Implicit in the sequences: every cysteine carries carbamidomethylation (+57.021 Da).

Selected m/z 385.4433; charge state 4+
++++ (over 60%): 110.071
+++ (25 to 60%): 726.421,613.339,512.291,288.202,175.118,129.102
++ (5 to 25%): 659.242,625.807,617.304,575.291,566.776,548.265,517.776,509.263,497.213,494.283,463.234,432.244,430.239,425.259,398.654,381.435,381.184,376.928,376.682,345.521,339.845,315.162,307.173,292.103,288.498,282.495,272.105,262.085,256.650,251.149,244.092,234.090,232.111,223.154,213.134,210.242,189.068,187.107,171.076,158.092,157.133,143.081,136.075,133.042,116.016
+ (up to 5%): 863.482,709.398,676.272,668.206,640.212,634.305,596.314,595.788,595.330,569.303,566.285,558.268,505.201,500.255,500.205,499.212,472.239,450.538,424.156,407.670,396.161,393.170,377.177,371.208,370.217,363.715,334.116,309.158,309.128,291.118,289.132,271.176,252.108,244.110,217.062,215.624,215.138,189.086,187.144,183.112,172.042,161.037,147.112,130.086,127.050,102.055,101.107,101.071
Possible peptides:
- KCTDGNHLTSHLR (confidence 99%)
Modified residues: only the fixed ones | Elemental formula: C62H103N23O21S | Share of listed intensity explained: 66% | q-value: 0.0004 | Neutral mass: 1537.744 Da | Termini: one end was not made by the enzyme | Residues the ladder does not order: K1-C2, G5-N6
Peak assignments: H immonium 110.071, y5 613.339, y2 288.202, y1 175.118, y4 512.291, y6 726.421, C(cam) immonium 133.042, y7 2+ 432.244, y3 2+ 213.134, y3 425.259, y10 2+ 575.291, y7 3+ 288.498, y10-NH3 2+ 566.776, y4 2+ 256.650, p-NH3 4+ 381.184, y5 2+ 307.173, internal-HL 251.149, y9-NH3 2+ 509.263, y11-NH3 2+ 617.304, y1-NH3 158.092, internal-CT-CO 234.090, b6-NH3 659.242, internal-TS-H2O 171.076, b7-NH3 2+ 398.654, y9 2+ 517.776, internal-HL-CO 223.154, internal-CT 262.085, b2-NH3 272.105, y4-H2O 494.283, y11 2+ 625.807, p-NH3 4+ isotope 381.435, y9 3+ 345.521, b2 289.132, internal-GNH 309.128, internal-DGNH 424.156, a1 101.107, y10-H2O 2+ 566.285, b6 676.272, b4 505.201, y6-NH3 709.398, internal-LT-CO 187.144, y6 2+ 363.715, internal-NH 252.108, y5-NH3 596.314, y2-NH3 271.176, internal-TS 189.086, internal-LT 215.138, y7 863.482, y5-H2O 595.330

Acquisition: organism=Actinia fragacea. Enzyme used for proteolysis: trypsin. Analysis was carried out on Q Exactive HF.